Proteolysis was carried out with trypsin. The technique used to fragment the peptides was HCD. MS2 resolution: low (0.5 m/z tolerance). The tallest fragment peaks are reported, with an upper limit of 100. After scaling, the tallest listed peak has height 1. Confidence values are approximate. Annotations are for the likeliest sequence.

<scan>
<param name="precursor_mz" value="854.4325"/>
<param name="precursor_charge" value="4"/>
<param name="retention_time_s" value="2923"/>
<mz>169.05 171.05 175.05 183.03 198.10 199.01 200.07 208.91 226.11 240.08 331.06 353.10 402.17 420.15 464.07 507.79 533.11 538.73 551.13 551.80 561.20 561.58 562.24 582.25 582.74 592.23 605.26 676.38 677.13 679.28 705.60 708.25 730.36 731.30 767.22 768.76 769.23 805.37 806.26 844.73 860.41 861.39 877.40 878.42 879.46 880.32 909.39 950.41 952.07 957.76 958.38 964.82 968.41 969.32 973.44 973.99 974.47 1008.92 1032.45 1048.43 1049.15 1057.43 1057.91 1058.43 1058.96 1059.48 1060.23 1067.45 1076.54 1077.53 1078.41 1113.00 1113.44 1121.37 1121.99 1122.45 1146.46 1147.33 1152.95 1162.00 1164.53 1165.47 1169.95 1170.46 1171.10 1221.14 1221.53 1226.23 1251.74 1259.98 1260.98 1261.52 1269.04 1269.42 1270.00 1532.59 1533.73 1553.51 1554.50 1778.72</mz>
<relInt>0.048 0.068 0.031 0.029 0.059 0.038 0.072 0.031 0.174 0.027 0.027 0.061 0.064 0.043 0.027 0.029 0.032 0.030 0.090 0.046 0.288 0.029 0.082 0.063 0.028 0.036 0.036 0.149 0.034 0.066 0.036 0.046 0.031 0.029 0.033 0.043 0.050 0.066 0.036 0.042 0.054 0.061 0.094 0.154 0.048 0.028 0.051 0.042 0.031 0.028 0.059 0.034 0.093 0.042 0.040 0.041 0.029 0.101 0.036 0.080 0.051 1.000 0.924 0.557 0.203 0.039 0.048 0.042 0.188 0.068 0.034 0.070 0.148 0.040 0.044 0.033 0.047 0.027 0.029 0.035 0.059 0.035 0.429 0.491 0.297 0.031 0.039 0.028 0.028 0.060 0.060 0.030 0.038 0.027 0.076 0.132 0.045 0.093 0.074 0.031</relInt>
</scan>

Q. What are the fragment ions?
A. y1+ +R (175.05), y5+ (561.20), y6+ +D (676.38), y7+ +E (805.37), y8+ +Y (968.41), y9+ +V (1067.45), y10+ +P (1164.53), y10++ (582.74), y14+ (1532.59), y16++ +ER (909.39), y17++ +Q (973.44), y18++ +A (1008.92), y19++ +P (1057.43), y21++ +PQ (1170.46), y23++ +PT (1269.04), b2+ +AQ (200.07), b9+ (878.42), b11+ +PT (1076.54), b11++ (538.73), y3-NH3+ (402.17), y8-H2O+ (950.41), y19-H2O++ (1048.43), b2-NH3+ (183.03), b6-H2O+ (605.26), b9-H2O+ (860.41), b9-NH3+ (861.39), y7+ M+1 (806.26), b9+ M+1 (879.46), y8+ M+1 (969.32), b11+ M+1 (1077.53), y10+ M+1 (1165.47), y14+ M+1 (1533.73)

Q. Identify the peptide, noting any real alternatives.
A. AQKPTPPASPTPQPAQERPPSSPVYEDAAPFR, probability 0.99

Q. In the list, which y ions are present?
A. y1, y5, y6, y7, y8, y9, y10, y14, y16, y17, y18, y19, y21 and y23.